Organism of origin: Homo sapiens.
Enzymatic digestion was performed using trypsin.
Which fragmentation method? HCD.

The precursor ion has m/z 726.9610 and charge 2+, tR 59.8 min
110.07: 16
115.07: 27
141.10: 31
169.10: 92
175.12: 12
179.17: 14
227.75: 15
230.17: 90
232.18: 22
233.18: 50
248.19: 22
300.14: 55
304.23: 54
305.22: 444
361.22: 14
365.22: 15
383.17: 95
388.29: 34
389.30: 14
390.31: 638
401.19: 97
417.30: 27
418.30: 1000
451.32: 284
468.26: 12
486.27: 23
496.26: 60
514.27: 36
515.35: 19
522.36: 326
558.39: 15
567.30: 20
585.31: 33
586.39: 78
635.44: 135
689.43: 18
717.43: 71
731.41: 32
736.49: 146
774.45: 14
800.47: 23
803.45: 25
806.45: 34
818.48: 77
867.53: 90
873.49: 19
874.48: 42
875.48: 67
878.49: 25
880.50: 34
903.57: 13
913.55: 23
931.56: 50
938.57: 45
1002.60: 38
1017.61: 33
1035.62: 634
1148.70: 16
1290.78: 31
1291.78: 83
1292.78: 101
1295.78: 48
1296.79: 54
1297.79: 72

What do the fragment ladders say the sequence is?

Precursor (2+) at m/z 726.9610: neutral mass 1451.907 Da.

For the y series, read from the C-terminus and start from water plus a proton (19.018):
y1 451.32: +432.30 = K(+304.21)
y2 522.36: +71.04 = A
y3 635.44: +113.08 = L/I
y4 736.49: +101.05 = T
y5 867.53: +131.04 = M
y6 938.57: +71.04 = A
y7 1035.62: +97.05 = P
Gap between the last y ion and the whole peptide (MH+): 417.29 = L/I with the terminal +304.21

Stepping through the b ions from the N-terminus, beginning from a proton (1.007):
b1 418.30: +417.29 = L/I with the terminal +304.21
b2 515.35: +97.05 = P
b3 586.39: +71.04 = A
b4 717.43: +131.04 = M
b5 818.48: +101.05 = T
b6 931.56: +113.08 = L/I
b7 1002.60: +71.04 = A
From the last b ion up to MH+ less water: 432.30 = K(+304.21)

The matched peptide is (+304.21)-IPAMTIAK(+304.21), calculated mass 1451.903 Da. These steps cannot tell L from I.

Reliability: 99%
Ions assigned: y1 at 451.32, y2 at 522.36, y3 at 635.44, y4 at 736.49, y5 at 867.53, y6 at 938.57, y7 at 1035.62, b1 at 418.30, b2 at 515.35, b3 at 586.39, b4 at 717.43, b5 at 818.48, b6 at 931.56, b7 at 1002.60, y7-H2O at 1017.61, b5-H2O at 800.47, b6-H2O at 913.55, a1 at 390.31, a3 at 558.39, a4 at 689.43, a6 at 903.57, int. PA-CO at 141.10, int. PA at 169.10, int. PAM at 300.14, int. PAMT at 401.19, int. PAMTI at 514.27, int. PAMTIA at 585.31, cleaved tag at 305.22